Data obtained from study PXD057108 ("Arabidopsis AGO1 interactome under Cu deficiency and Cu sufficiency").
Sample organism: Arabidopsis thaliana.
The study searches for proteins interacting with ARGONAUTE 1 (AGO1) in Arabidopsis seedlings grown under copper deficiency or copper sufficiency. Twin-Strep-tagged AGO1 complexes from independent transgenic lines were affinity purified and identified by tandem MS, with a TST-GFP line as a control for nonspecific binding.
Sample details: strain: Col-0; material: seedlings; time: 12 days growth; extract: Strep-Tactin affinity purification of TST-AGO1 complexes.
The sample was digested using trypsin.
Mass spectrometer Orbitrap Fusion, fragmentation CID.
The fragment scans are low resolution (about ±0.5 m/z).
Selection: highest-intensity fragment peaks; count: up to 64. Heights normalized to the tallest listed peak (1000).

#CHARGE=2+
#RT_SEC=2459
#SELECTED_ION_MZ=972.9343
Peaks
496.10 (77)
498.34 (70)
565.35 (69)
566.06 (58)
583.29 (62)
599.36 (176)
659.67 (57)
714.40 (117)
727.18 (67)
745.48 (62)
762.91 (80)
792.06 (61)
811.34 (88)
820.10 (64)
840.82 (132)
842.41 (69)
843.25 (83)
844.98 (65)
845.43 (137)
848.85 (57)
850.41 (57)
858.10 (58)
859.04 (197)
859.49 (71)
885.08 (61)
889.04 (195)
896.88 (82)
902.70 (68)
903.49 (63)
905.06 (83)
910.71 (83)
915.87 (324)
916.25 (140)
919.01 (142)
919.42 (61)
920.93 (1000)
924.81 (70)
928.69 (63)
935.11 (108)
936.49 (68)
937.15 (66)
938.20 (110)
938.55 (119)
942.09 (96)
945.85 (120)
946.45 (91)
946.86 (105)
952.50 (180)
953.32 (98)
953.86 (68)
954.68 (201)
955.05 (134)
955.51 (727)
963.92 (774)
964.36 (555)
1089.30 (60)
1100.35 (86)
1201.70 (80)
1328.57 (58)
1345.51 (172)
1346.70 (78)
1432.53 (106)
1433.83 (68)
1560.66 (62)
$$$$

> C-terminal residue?
Lysine, K.

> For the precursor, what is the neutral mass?
1943.854 Da [(m/z − 1.00728) × 2].

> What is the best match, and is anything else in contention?
  QQQQSGSTEEQDTFFGK, probability 0.99

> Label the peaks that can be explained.
498.34: y4, 599.36: y5, 714.40: y6, 842.41: y7, 1201.70: y10, 1345.51: y12, 1432.53: y13, 1560.66: y14, 844.98: y15++, 845.43: b8, 583.29: b5-NH3, 946.45: a9, 963.92: p-H2O++

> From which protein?
Mitochondrial import inner membrane translocase subunit TIM44-2 (TIM44-2, Q5XF06), residues 158 to 174; the same sequence is also encoded elsewhere (other genes: 3).

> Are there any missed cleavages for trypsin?
Missed sites: 0.

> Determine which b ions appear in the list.
b8.

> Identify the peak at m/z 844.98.
The ion observed at m/z 844.98 is y15++. It represents the last 15 residues (QQSGSTEEQDTFFGK), charge 2+.